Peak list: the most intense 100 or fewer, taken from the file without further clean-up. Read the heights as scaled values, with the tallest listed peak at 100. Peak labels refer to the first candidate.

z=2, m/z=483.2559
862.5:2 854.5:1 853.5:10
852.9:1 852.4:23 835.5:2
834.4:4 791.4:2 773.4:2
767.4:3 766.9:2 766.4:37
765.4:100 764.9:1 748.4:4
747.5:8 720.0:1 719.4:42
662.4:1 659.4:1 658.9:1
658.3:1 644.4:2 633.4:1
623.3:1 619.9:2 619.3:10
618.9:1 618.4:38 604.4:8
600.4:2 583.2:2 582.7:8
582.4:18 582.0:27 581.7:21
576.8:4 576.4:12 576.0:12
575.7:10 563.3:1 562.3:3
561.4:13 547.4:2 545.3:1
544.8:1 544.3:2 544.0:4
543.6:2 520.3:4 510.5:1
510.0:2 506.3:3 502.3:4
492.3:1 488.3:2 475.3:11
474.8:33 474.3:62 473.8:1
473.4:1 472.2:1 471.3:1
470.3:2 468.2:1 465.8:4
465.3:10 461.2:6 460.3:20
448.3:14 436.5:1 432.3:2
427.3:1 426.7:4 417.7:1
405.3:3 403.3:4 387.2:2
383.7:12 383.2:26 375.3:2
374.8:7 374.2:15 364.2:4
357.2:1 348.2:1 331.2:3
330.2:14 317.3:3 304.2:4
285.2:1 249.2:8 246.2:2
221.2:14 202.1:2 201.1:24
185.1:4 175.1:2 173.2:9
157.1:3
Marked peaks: 304.2 = y2 +ER; 403.3 = y3 +V; 460.3 = y4 +G; 561.4 = y5 +T; 618.4 = y6 +G; 765.4 = y7 +F; 383.2 = y7(2+); 852.4 = y8 +S; 426.7 = y8(2+); 201.1 = b2 +IS; 405.3 = b4 +FG; 506.3 = b5 +T; 791.4 = b8 +GVE; 157.1 = y1-H2O; 747.5 = y7-H2O; 374.2 = y7-H2O(2+); 834.4 = y8-H2O; 330.2 = b3-H2O; 488.3 = b5-H2O; 173.2 = a2; 474.3 = precursor-H2O(2+); 461.2 = y4 iso1; 562.3 = y5 iso1; 766.4 = y7 iso1
What it could be:
1. ISFGTGVER | 0.99
Formula: C42H68N12O14
Calculated monoisotopic mass: 964.4978 Da
Bonds covered: 8 of 8
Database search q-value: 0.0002
From protein: Large ribosomal subunit protein bL19 (rplS, B7GN35)
Position in protein: 66-74
Species: Bifidobacterium longum
Neutral mass: 964.497 Da

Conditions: The study covers Bifidobacterium longum subsp. infantis and Bifidobacterium longum subsp. infantis ATCC 15697 = JCM 1222 = DSM 20088. Mid-exponential cell pellets, PBS-washed, lysed in SDS and sonicated; S-Trap reduction, alkylation and trypsin digestion; ZipTip C18 cleanup; Easy-nLC 1000 nanoLC on Orbitrap Fusion, label-free, PEAKS search with 15N as a variable modification. Recorded for this sample: strain: ATCC 15697 (UMA 272); material: cells; medium: modified MRS with L-cysteine 0.03% only; time: mid-exponential phase. The protease used was trypsin. Instrument: Orbitrap Fusion. The fragment scans are low resolution (about ±0.5 m/z).